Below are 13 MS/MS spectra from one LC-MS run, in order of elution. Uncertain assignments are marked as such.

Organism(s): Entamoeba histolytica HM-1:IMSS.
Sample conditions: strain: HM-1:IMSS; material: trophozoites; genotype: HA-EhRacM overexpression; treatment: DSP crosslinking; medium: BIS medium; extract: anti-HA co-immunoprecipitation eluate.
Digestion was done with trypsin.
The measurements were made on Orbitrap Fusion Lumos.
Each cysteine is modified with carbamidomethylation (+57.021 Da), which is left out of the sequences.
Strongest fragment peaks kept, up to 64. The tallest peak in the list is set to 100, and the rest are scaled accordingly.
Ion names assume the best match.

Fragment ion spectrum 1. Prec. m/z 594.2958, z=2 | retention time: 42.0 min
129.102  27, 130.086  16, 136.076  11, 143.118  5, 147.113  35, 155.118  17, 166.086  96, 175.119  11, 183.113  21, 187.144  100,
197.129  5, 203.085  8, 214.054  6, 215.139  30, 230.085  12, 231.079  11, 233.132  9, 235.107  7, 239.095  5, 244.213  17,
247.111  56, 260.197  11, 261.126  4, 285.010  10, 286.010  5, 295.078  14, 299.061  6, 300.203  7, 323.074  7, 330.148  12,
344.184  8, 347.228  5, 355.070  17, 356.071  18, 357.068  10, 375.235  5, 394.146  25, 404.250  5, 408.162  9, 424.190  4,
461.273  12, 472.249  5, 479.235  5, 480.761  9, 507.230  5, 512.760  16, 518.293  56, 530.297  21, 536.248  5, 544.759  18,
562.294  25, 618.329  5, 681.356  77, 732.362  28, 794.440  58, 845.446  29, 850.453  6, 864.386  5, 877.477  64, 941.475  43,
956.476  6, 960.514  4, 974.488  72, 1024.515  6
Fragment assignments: y1-18 (129.102), y1-17 (130.086), imm Y (136.076), y1 (147.113), b2-64 (183.113), b2 (247.111), y2 (260.197), b3-64 (330.148), y3 (347.228), b3 (394.146), y4 (404.250), int. M[+15.9949]M[+15.9949]L (408.162), int. M[+15.9949]LY (424.190), y5 (461.273), a4 (479.235), b4 (507.230), y10-64^2 (512.760), y6 (518.293), y10-17^2 (536.248), y10^2 (544.759), p-64^2 (562.294), y7 (681.356), y8 (794.440), b9-64 (864.386), y9-64 (877.477), y9 (941.475), y10-64 (1024.515)
Sequence: VM[+15.9949]M[+15.9949]LYGGGSIK - 0.50; alternatively VM[+15.9949]M[+15.9949]IYGGGSIK - 0.50
Leucine and isoleucine cannot be told apart here.

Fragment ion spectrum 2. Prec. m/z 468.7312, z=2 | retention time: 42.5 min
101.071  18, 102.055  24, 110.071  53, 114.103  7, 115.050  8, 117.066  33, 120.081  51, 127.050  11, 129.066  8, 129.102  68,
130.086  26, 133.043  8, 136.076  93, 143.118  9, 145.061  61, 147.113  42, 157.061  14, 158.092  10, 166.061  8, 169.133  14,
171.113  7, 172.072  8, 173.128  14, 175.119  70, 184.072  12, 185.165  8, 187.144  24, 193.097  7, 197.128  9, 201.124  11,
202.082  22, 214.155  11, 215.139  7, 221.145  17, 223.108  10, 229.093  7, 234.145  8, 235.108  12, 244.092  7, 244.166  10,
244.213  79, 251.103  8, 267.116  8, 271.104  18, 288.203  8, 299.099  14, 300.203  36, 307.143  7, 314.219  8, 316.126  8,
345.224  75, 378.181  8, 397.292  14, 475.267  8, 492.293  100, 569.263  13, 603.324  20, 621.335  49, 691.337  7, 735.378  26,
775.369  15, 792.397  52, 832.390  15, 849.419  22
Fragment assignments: imm E (102.055), int. GG (115.050), a2 (117.066), imm F (120.081), b2-18 (127.050), int. GL-28 (143.118), b2 (145.061), y1-17 (158.092), int. GL (171.113), int. GN (172.072), y1 (175.119), b3-18 (184.072), b3 (202.082), int. GGN (229.093), int. NE (244.092), y2 (288.203), b4-17 (299.099), b4 (316.126), y3 (345.224), y4-17 (475.267), y4 (492.293), y5-18 (603.324), y5 (621.335), y6 (735.378), y7-17 (775.369), y7 (792.397), y8-17 (832.390), y8 (849.419)
Sequence: SGGNEFGLR - 0.99
Precursor error: +1.9 ppm
Protein's organism: Entamoeba histolytica

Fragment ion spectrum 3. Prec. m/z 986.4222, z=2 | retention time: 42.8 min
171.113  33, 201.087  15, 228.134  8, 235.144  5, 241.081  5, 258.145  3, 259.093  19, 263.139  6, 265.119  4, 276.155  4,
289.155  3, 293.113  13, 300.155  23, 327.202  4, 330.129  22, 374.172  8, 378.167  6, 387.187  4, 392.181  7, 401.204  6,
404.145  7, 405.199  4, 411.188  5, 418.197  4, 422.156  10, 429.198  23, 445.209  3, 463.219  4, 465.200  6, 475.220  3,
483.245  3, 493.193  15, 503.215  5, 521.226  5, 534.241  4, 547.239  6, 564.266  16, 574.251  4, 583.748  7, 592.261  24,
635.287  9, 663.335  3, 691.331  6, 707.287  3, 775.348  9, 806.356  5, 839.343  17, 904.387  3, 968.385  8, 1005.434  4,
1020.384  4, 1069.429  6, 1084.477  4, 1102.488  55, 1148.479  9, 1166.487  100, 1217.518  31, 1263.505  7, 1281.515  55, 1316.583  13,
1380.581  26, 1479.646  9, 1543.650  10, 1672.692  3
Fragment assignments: b2 (171.113), int. AE (201.087), int. YV-28 (235.144), int. EE-18 (241.081), y2-18 (258.145), int. EE (259.093), int. YV (263.139), int. EY-28 (265.119), y2 (276.155), int. EY (293.113), b3 (300.155), int. AEE (330.129), int. EYV-18 (374.172), int. YVD (378.167), y3-18 (387.187), int. EYV (392.181), a4 (401.204), int. EEY-18 (404.145), y3 (405.199), b4-18 (411.188), int. EEY (422.156), b4 (429.198), int. YVDP (475.220), int. AEEY (493.193), int. EEYV (521.226), y4 (534.241), a5 (564.266), b5-18 (574.251), y10^2 (583.748), b5 (592.261), y5 (635.287), a6 (663.335), b6 (691.331), y7-64 (775.348), b7 (806.356), y7 (839.343), y8-64 (904.387), y8 (968.385), y9-64 (1005.434), y9 (1069.429), y10-64 (1102.488), y10-18 (1148.479), y10 (1166.487), y11-64 (1217.518), y11-18 (1263.505), y11 (1281.515), y12-64 (1316.583), y12 (1380.581), y13-64 (1479.646), y13 (1543.650), y14 (1672.692)
Sequence: VAEEYVDPTEGM[+15.9949]TEEEK - 0.99
Precursor error: -0.2 ppm
Protein's organism: Entamoeba histolytica

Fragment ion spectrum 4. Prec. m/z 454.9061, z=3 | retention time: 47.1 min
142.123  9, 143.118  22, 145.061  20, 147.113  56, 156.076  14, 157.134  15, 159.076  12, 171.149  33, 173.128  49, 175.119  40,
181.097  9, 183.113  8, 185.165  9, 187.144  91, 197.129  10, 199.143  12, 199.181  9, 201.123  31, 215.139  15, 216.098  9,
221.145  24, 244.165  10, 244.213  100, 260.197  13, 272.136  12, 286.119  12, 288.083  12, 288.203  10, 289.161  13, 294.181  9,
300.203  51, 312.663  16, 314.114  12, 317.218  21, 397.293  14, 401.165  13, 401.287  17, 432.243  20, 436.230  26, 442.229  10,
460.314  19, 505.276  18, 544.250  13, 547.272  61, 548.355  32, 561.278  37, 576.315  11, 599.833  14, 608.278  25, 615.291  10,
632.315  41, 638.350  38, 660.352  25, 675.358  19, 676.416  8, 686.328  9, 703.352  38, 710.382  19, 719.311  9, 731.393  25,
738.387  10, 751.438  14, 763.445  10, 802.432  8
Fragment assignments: y1 (147.113), y2 (260.197), b4-18^2 (272.136), int. DDG (288.083), y3 (317.218), int. IDDG (401.165), b4-17 (544.250), y5 (547.272), b4 (561.278), b5-17 (615.291), b5 (632.315), y6 (660.352), a6 (675.358), b6-17 (686.328), b6 (703.352), y7 (731.393), y8 (802.432)
Sequence: QRFEAAIDDGIK - 0.99
Precursor error: +1.9 ppm
Protein's organism: Entamoeba histolytica
Likely co-fragmented peptide: SGSQFIIR/2 at m/z 454.25, with b2 (145.061), y1 (175.119), y2 (288.203), y3 (401.287), y4 (548.355), y5 (676.416), y6 (763.445)

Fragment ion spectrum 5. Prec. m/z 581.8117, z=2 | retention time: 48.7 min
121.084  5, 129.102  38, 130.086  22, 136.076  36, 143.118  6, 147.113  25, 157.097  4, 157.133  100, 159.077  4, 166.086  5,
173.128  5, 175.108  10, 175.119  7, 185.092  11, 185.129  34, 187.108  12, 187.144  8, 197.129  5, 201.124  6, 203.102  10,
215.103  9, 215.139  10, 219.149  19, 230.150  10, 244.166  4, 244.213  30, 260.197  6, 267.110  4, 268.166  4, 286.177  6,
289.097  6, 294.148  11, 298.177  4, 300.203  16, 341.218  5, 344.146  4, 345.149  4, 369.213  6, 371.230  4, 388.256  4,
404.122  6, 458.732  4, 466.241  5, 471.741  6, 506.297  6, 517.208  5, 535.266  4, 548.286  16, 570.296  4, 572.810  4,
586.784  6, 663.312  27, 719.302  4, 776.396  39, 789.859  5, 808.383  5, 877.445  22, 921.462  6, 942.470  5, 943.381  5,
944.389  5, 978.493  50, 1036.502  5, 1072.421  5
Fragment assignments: y1-18 (129.102), y1-17 (130.086), y1 (147.113), a2 (157.133), int. TT-28 (175.108), int. TT-18 (185.092), b2 (185.129), int. IT-28 (187.144), int. IT-18 (197.129), int. TT (203.102), int. IT (215.139), y2 (260.197), b3-18 (268.166), b3 (286.177), int. CQ (289.097), b4-18 (369.213), y3-17 (371.230), y3 (388.256), int. DCQ (404.122), int. LDCQ (517.208), y4 (548.286), p-18^2 (572.810), y5 (663.312), y6 (776.396), y7 (877.445), y8 (978.493)
Sequence: AITTLDCQLK - 0.99
Precursor error: +2.1 ppm
Protein's organism: Entamoeba histolytica

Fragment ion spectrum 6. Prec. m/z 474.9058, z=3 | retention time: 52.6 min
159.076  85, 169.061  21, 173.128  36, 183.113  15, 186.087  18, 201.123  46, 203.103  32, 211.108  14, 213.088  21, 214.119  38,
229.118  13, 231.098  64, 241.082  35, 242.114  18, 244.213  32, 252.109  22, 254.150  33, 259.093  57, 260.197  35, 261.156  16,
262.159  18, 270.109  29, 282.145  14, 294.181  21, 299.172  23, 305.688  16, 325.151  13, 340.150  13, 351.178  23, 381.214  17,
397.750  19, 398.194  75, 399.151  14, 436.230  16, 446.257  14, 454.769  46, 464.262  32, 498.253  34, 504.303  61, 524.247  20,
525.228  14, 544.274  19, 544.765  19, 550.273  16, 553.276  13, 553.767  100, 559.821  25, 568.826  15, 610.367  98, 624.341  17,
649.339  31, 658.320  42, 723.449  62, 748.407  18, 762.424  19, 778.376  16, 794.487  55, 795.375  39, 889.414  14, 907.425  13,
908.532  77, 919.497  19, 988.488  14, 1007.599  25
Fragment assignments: a2 (159.076), b2-18 (169.061), b3-18 (282.145), y2 (294.181), int. GLQ (299.172), y3 (381.214), y6^2 (398.194), y8^2 (498.253), y4 (544.274), y9-18^2 (553.276), y9-17^2 (553.767), y5 (658.320), y6 (795.375)
Sequence: EGLQSLHNYSFK - 0.99
Precursor error: +1.2 ppm
Protein's organism: Entamoeba histolytica
Likely co-fragmented peptide: GTEEVNALHNVLK/3 at m/z 475.26, with y2 (260.197), y5 (610.367), y6 (723.449), y7 (794.487), y8 (908.532), y9 (1007.599)

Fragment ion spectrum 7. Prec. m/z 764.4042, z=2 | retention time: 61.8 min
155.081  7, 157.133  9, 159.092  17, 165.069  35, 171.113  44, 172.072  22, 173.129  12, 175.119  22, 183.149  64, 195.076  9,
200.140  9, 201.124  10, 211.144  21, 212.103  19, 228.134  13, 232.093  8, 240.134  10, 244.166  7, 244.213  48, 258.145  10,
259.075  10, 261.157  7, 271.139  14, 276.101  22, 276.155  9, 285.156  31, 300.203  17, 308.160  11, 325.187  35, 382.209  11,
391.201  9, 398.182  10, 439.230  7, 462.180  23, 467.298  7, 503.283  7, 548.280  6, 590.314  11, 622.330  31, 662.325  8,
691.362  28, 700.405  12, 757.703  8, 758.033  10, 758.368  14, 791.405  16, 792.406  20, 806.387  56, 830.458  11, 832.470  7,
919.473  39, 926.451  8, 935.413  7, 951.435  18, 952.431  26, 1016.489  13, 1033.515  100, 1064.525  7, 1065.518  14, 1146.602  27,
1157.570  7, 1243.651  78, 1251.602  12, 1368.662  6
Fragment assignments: b2 (171.113), int. PI-28 (183.149), int. IN-28 (200.140), int. PI (211.144), int. NP (212.103), int. IN (228.134), y2-18 (258.145), y2 (276.155), b3 (285.156), int. INP (325.187), b4 (382.209), int. NPIN (439.230), y4 (503.283), y5 (590.314), y11^2 (622.330), y6 (691.362), y7 (806.387), y8 (919.473), y9-17 (1016.489), y9 (1033.515), y10 (1146.602), y11 (1243.651)
Sequence: GINPINIDTSNLEK - 0.99
Precursor error: -0.1 ppm
Protein's organism: Entamoeba histolytica

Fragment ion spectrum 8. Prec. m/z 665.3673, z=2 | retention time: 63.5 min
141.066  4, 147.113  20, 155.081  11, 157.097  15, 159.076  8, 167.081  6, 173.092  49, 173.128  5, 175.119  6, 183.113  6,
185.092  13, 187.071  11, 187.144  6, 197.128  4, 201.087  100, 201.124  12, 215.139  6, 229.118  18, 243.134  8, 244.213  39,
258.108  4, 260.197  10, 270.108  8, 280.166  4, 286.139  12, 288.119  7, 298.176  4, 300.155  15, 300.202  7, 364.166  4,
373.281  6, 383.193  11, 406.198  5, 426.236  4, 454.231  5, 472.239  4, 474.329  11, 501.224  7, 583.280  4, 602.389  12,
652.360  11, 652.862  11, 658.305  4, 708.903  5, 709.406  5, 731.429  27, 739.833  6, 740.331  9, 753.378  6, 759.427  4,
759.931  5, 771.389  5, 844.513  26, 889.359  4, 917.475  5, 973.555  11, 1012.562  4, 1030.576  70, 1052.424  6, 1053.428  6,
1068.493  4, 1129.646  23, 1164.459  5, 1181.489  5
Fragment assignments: y1 (147.113), int. VG (157.097), int. GE-28 (159.076), a2 (173.092), int. GE (187.071), int. TL-28 (187.144), int. TL-18 (197.128), b2 (201.087), int. TL (215.139), int. EL (243.134), int. EQ (258.108), y2 (260.197), int. EVG (286.139), b3 (300.155), y3 (373.281), int. LEQT (472.239), y4 (474.329), y5 (602.389), y6 (731.429), y7 (844.513), y8 (973.555), y9-18 (1012.562), y9 (1030.576), y10 (1129.646)
Sequence: AEVGELEQTLIK - 0.99
Precursor error: +1.0 ppm
Protein's organism: Entamoeba histolytica
Likely co-fragmented peptide: IDATIPSIQYCLDHGCK/3 at m/z 664.32, with b2 (229.118), y3 (364.166), y4 (501.224), y7 (889.359), y8 (1052.424)

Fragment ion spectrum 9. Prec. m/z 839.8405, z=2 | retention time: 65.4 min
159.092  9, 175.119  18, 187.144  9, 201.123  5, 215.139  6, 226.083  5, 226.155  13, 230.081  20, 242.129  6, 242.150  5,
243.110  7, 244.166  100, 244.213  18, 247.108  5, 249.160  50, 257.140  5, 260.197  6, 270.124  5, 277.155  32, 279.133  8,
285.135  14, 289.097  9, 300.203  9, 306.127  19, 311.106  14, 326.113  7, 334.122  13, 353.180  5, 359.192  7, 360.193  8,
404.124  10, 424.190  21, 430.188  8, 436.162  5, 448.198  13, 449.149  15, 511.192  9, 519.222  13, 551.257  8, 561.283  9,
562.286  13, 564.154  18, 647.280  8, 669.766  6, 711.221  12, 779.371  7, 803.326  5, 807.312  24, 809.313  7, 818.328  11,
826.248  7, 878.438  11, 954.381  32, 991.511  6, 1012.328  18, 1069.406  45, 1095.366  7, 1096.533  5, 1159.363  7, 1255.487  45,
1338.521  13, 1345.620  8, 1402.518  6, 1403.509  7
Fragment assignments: imm W (159.092), y2-18 (226.155), y2 (244.166), a2 (249.160), b2 (277.155), int. CQ (289.097), int. M[+15.9949]W-28 (306.127), int. YM[+15.9949] (311.106), int. M[+15.9949]W (334.122), y3 (359.192), b3-64 (360.193), int. QCD (404.124), b3 (424.190), int. FCQ (436.162), int. M[+15.9949]WD (449.149), y4 (519.222), int. CQCD (564.154), y5 (647.280), y6 (807.312), y7 (954.381), y8 (1069.406), y9 (1255.487), y10-64 (1338.521), y10 (1402.518)
Sequence: LYM[+15.9949]WDFCQCDPK - 0.99
Precursor error: +2.3 ppm
Protein's organism: Entamoeba histolytica

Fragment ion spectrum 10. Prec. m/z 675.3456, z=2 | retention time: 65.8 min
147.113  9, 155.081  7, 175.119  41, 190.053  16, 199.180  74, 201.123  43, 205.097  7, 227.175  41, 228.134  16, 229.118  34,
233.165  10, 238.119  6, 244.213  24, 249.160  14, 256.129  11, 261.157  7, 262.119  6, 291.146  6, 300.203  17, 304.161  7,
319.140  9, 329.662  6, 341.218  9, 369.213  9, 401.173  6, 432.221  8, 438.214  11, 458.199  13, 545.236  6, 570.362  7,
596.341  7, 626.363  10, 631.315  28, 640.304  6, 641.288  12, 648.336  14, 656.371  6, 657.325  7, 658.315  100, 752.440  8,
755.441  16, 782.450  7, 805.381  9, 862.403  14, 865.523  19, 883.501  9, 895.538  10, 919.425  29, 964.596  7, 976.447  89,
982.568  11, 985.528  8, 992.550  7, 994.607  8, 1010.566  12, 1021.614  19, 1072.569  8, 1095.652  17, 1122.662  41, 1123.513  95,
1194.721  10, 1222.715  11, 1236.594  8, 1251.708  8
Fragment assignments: y1 (175.119), a2 (199.180), int. FG (205.097), b2 (227.175), int. LF-28 (233.165), int. LF (261.157), int. FGG (262.119), y2 (304.161), int. FGGG (319.140), y3 (432.221), y5-18 (640.304), y5-17 (641.288), y5 (658.315), y6 (805.381), y7 (862.403), y8 (919.425), y9 (976.447), y10 (1123.513), y11 (1236.594)
Sequence: ILFGGGFPEQER - 0.99
Precursor error: -0.7 ppm
Protein's organism: Entamoeba histolytica

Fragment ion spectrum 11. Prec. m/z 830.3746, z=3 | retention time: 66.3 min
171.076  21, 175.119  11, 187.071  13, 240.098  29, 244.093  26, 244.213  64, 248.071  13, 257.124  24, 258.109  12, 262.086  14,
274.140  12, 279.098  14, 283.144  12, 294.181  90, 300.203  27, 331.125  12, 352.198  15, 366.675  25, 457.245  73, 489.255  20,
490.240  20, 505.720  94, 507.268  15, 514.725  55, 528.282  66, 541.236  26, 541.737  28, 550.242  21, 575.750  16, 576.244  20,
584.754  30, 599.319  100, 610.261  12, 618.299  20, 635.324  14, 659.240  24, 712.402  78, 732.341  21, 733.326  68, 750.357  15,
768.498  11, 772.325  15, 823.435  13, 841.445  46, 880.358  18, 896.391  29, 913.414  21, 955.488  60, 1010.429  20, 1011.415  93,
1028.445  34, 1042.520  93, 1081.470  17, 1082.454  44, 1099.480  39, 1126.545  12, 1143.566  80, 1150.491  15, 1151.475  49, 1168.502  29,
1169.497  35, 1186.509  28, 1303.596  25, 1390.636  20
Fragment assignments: int. DA (187.071), b2-17 (240.098), int. QD (244.093), int. SC (248.071), b2 (257.124), int. CT (262.086), int. DY (279.098), y2 (294.181), int. SNE (331.125), b3-18 (352.198), b6-18^2 (366.675), y3 (457.245), b4-18 (489.255), b4-17 (490.240), b8-18^2 (505.720), b4 (507.268), b8^2 (514.725), y4 (528.282), b9-18^2 (541.236), b9-18^2+i (541.737), b9^2 (550.242), b10-18^2 (584.754), y5 (599.319), b5-17 (618.299), b5 (635.324), y6 (712.402), b6-18 (732.341), b6-17 (733.326), b6 (750.357), y7-18 (823.435), y7 (841.445), b15-18^2 (880.358), b7-17 (896.391), b7 (913.414), y8 (955.488), b8-18 (1010.429), b8-17 (1011.415), b8 (1028.445), y9 (1042.520), b9-18 (1081.470), b9-17 (1082.454), b9 (1099.480), y10-17 (1126.545), y10 (1143.566), b10-18 (1168.502), b10-18+i (1169.497), b10 (1186.509), y11 (1303.596), y12 (1390.636)
Sequence: QQIHQDYDASCTSNEIAAYFK - 0.99
Precursor error: +2.2 ppm
Protein's organism: Entamoeba histolytica

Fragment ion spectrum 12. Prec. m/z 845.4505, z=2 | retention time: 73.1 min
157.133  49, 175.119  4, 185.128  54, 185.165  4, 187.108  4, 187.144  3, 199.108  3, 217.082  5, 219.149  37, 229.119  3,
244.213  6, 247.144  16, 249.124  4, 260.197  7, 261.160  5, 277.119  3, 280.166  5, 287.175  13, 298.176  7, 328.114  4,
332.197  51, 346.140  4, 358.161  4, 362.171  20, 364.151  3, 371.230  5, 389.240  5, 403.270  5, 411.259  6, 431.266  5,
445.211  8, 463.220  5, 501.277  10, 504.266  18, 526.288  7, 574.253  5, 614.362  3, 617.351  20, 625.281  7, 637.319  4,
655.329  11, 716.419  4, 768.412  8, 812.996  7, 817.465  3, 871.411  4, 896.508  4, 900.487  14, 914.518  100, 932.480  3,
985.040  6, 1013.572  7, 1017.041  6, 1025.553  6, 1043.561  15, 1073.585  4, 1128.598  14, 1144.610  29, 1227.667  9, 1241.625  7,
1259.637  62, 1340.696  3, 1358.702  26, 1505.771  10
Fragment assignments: a2 (157.133), b2 (185.128), int. PT (199.108), int. DT (217.082), int. FV-28 (219.149), int. ID (229.119), int. FV (247.144), y2 (260.197), int. IF (261.160), int. PTV-18 (280.166), int. PTV (298.176), b3 (332.197), int. IDE (358.161), int. FVD (362.171), y3-18 (371.230), y3 (389.240), a4 (403.270), int. PTVI (411.259), b4 (431.266), int. FVDT (463.220), y4 (504.266), int. PTVID (526.288), y5 (617.351), int. PTVIDE (655.329), y6 (716.419), y7 (817.465), y8-18 (896.508), y8 (914.518), y9-18 (1025.553), y9 (1043.561), y10 (1144.610), y11-18 (1241.625), y11 (1259.637), y12-18 (1340.696), y12 (1358.702), y13 (1505.771)
Sequence: AIFVDTEPTVIDEIK - 0.99
Precursor error: -0.5 ppm
Protein's organism: Entamoeba histolytica

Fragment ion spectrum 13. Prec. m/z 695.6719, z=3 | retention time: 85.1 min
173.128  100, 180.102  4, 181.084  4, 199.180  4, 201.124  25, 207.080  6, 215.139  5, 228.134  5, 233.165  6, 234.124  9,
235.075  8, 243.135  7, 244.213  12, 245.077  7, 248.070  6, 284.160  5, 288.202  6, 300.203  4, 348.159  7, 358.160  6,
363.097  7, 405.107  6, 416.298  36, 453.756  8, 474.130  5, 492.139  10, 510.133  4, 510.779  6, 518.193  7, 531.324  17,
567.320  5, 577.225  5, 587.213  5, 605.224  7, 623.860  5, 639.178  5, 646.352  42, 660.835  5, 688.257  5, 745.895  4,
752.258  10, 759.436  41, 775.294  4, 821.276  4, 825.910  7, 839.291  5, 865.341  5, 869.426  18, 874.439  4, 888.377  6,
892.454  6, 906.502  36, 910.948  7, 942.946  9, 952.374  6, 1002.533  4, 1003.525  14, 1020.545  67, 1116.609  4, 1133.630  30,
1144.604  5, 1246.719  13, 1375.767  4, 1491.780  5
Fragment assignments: a2 (173.128), b2 (201.124), int. M[+15.9949]S-28 (207.080), int. EL-28 (215.139), int. IN (228.134), int. M[+15.9949]S (235.075), int. EL (243.135), int. DE (245.077), int. SC (248.070), b3-64 (284.160), b3 (348.159), int. DEL (358.160), int. SCD (363.097), int. CDE (405.107), y3 (416.298), y7^2 (453.756), int. SCDE (492.139), int. M[+15.9949]SCD (510.133), y8^2 (510.779), int. CDEL (518.193), y4 (531.324), y9^2 (567.320), y10^2 (623.860), y5 (646.352), y12^2 (745.895), y6 (759.436), b7-64 (775.294), b7-18 (821.276), y13^2 (825.910), b7 (839.291), y14^2 (869.426), b8-64 (888.377), y7 (906.502), y15-64^2 (910.948), y15^2 (942.946), b8 (952.374), y8-18 (1002.533), y8-17 (1003.525), y8 (1020.545), y9-17 (1116.609), y9 (1133.630), y10 (1246.719), y11 (1375.767)
Sequence: SLM[+15.9949]SCDELINFIDDLRK - 0.99
Precursor error: +1.0 ppm
Protein's organism: Entamoeba histolytica